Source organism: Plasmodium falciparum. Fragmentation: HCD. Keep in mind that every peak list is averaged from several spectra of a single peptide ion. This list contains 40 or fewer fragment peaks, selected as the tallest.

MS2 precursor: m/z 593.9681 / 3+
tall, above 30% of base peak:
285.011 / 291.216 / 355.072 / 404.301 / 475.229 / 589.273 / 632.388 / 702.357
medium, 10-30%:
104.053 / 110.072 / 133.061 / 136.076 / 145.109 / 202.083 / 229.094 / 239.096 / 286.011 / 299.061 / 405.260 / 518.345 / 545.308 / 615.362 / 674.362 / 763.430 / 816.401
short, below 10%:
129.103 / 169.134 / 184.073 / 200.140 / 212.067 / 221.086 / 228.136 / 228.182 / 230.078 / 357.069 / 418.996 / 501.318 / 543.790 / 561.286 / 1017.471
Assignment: [+144.1021]-TNDNINSNMNNIK[+144.1021]
Probability: 99%
Next best: none
Elemental formula: C66[13C]6H122N22[15N]2O26S
Matched intensity: 62%
Bonds covered: 9 of 12
Peak labels:
291.216	y1
404.301	y2
518.345	y3
632.388	y4
763.430	y5
475.229	b3
589.273	b4
702.357	b5
816.401	b6
1017.471	b8
501.318	y3-NH3
615.362	y4-NH3
561.286	a4
674.362	a5
184.073	int NS-H2O
200.140	int NI-CO
202.083	int NS
228.136	int NI
229.094	int NN
230.078	int ND
104.053	Imm-M
145.109	whole tag